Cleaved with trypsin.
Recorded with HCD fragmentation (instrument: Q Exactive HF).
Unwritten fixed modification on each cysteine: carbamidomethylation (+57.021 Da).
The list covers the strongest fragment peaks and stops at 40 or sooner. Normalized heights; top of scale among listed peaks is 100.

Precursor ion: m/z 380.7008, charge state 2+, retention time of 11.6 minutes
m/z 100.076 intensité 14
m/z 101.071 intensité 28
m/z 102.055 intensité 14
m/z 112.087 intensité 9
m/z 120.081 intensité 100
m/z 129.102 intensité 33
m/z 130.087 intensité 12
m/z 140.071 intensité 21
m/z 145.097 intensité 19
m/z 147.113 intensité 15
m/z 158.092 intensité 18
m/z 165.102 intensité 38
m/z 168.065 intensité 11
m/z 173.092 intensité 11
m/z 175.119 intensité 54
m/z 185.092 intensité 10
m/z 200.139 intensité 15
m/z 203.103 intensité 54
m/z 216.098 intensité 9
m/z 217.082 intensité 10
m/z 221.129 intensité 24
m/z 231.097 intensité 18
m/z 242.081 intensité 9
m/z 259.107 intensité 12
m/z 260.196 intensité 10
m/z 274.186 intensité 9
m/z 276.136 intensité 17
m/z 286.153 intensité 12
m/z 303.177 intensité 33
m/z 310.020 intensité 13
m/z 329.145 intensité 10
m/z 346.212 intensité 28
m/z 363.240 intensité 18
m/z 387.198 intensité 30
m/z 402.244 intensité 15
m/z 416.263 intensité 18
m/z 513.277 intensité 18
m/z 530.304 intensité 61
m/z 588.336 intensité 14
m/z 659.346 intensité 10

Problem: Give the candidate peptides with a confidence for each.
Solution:
- TENIGAR	very high

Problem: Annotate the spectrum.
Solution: immonium E 102.055, immonium R-17 112.087, y1-17 158.092, y1 175.119, a2 203.103, b2 231.097, y3-17 286.153, y3 303.177, y4 416.263, y5-17 513.277, y5 530.304, y6 659.346

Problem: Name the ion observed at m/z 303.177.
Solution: m/z 303.177 represents y3, namely the last 3 residues (GAR), charge 1+.

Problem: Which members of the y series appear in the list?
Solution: y1, y3, y4, y5 and y6.